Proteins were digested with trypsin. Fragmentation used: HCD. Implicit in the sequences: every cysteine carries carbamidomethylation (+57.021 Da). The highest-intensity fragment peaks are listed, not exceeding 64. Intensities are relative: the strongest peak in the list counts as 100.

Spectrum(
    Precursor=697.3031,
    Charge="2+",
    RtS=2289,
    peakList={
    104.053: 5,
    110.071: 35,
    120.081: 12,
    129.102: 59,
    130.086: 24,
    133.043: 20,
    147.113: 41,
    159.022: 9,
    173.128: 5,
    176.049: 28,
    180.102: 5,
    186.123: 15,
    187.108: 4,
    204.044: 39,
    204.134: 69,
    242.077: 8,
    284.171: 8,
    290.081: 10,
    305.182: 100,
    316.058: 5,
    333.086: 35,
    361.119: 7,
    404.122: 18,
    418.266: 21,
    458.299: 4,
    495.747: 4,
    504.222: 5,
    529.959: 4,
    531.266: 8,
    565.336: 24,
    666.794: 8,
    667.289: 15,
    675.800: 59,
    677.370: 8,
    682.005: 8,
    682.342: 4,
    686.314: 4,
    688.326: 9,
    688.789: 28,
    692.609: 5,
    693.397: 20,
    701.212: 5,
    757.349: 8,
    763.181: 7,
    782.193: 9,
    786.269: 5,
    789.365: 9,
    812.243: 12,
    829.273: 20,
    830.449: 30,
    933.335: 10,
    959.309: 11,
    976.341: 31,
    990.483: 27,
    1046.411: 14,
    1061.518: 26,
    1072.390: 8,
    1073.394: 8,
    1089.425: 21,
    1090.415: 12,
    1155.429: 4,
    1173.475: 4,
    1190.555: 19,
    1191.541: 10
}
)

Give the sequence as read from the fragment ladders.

Given a precursor m/z of 697.3031 and a charge of 2+, the neutral mass equals 1392.592 Da.

From a start of water plus a proton (19.018), the y ions read from the C-terminal end:
y1 147.113: +128.095 = K
y2 204.134: +57.021 = G
y3 305.182: +101.048 = T
y4 418.266: +113.084 = L/I
y5 565.336: +147.070 = F
y6 693.397: +128.061 = Q
y7 830.449: +137.052 = H
y8 990.483: +160.034 = C(+57.02)
y9 1061.518: +71.035 = A
y10 1190.555: +129.037 = E
From the last y ion to the intact peptide (MH+): 203.04 = C(+57.02) with the terminal +43.01

Start at 1.007 (a proton) and follow the b series from the N-terminus:
b1 204.044: +203.037 = C(+57.02) with the terminal +43.01
b2 333.086: +129.042 = E
b3 404.122: +71.036 = A
b5 701.212: +297.090 = maybe C(+57.02) + H; order not shown
b6 829.273: +128.061 = Q
b7 976.341: +147.068 = F
b8 1089.425: +113.084 = L/I
Subtracting water and the last b ion from MH+: 286.16 = unidentified residues

Spectrum assigned to [Carbamyl]-CEACHQFITGK (calc. 1392.591 Da). These steps cannot tell L from I.

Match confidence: confident, 99%
Explained peaks: immonium H 110.071; immonium F 120.081; y1-H2O 129.102; y1-NH3 130.086; immonium C(cam) 133.043; y1 147.113; a1 176.049; y2-H2O 186.123; y2-NH3 187.108; b1 204.044; y2 204.134; y3 305.182; b2 333.086; int EAC 361.119; b3 404.122; y4 418.266; y8++ 495.747; y9++ 531.266; y5 565.336; parent-NH3++ 688.789; y6 693.397; b5 701.212; b6-NH3 812.243; b6 829.273; y7 830.449; b7-NH3 959.309; b7 976.341; y8 990.483; y9 1061.518; b8-NH3 1072.390; b8-NH3 isotope 1073.394; b8 1089.425; y10 1190.555